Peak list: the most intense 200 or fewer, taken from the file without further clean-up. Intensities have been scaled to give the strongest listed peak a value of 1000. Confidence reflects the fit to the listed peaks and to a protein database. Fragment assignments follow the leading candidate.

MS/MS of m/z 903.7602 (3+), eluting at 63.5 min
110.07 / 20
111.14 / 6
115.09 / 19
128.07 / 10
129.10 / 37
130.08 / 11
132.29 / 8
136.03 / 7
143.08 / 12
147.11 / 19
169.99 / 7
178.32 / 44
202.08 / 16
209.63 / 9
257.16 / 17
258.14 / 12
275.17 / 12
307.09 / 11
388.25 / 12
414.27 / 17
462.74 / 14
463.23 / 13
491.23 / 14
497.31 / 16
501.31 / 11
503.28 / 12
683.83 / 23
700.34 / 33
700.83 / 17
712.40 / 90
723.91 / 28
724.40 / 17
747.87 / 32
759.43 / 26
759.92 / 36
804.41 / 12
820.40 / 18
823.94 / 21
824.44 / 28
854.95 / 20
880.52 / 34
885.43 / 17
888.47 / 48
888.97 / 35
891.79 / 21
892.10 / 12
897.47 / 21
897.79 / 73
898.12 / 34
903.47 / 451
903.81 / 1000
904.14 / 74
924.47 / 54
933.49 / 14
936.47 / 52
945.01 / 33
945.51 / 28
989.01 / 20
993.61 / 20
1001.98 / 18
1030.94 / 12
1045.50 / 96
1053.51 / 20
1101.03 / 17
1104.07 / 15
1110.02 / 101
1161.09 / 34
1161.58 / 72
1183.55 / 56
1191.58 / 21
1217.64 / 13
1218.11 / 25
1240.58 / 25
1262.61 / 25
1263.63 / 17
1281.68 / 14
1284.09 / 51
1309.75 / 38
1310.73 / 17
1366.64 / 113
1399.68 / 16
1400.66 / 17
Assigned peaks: [(147.11, "y_1 +K"), (414.27, "y_4 +PLG"), (712.40, "y_7 +PNS"), (924.47, "y_9 +PD"), (462.74, "y_9^2"), (1053.51, "y_10 +E"), (1366.64, "y_13 +PTD"), (683.83, "y_13^2"), (747.87, "y_14^2 +K"), (804.41, "y_15^2 +L"), (854.95, "y_16^2 +T"), (936.47, "y_17^2 +Y"), (1001.98, "y_18^2 +M"), (1045.50, "y_19^2 +S"), (1110.02, "y_20^2 +E"), (1183.55, "y_21^2 +F"), (1240.58, "y_22^2 +N"), (1284.09, "y_23^2 +S"), (143.08, "b_2 +AA"), (491.23, "b_5 +SNF"), (129.10, "y_1-H2O"), (130.08, "y_1-NH3"), (1101.03, "y_20-H2O^2"), (115.09, "a_2"), (463.23, "a_5"), (202.08, "int. SN")]
Shortlist:
1) AASNFESMYTLKPTDEPDPNSPLGK	confident
Precursor mass error: -1.9 ppm; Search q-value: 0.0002

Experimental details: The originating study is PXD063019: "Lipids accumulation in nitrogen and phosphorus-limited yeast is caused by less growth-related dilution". Species in the dataset: Yarrowia lipolytica and Rhodotorula toruloides. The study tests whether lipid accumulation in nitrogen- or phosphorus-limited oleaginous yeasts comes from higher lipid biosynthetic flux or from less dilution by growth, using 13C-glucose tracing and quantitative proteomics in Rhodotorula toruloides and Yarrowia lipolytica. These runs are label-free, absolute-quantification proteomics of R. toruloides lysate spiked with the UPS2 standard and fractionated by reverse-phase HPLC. Sample conditions: strain: IFO0880; material: cells; method: label-free data-dependent acquisition, Orbitrap Fusion Lumos. The peptides come from proteins digested with trypsin. The peptide ions were fragmented by HCD.